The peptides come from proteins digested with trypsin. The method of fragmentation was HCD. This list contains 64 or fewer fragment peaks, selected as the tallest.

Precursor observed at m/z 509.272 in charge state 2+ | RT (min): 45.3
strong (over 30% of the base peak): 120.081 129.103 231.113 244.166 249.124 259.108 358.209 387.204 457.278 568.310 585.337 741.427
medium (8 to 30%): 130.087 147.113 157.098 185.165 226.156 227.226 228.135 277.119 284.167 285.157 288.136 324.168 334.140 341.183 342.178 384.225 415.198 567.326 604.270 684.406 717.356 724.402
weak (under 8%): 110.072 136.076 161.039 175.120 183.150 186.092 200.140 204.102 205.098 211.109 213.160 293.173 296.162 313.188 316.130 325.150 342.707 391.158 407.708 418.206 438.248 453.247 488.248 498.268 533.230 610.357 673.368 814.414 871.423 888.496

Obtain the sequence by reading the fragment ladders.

Since the precursor at m/z 509.272 has charge 2+, its neutral mass is 1016.529 Da.

y series, read from the C-terminus, beginning at water plus a proton (19.018):
y1 147.113: +128.095 = K
y2 244.166: +97.053 = P
y3 358.209: +114.043 = N
y4 457.278: +99.069 = V
y5 585.337: +128.059 = Q
y6 684.406: +99.069 = V
y7 741.427: +57.021 = G
y8 888.496: +147.069 = F
Between the last y ion and the whole peptide (MH+): 129.04 = E

Take a proton (1.007) as the start and read the b series from the N-terminus:
b2 277.119: +276.112 = a gap consistent with E + F
b3 334.140: +57.021 = G

The matching peptide is EFGVQVNPK; 1016.529 Da is its calculated mass.

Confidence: 99%
Peaks accounted for: Imm-F at 120.081 | y1-H2O at 129.103 | y1-NH3 at 130.087 | y1 at 147.113 | int(GV) at 157.098 | int(VQ-CO) at 200.140 | y2-H2O at 226.156 | int(VQ) at 228.135 | y2 at 244.166 | a2 at 249.124 | b2-H2O at 259.108 | b2 at 277.119 | int(GVQ) at 285.157 | y5²⁺ at 293.173 | b3-H2O at 316.130 | b3 at 334.140 | y3-NH3 at 341.183 | int(QVN) at 342.178 | y6²⁺ at 342.707 | y3 at 358.209 | int(GVQV) at 384.225 | b4-H2O at 415.198 | y4 at 457.278 | y5-NH3 at 568.310 | y5 at 585.337 | y6 at 684.406 | y7-NH3 at 724.402 | y7 at 741.427 | y8 at 888.496
Looks chimeric with: FGPLADQDR, 2+, precursor 509.75. Ions: y1 at 175.120 | b2 at 205.098 | y3 at 418.206 | y4 at 533.230 | y5 at 604.270 | y6 at 717.356 | y8 at 871.423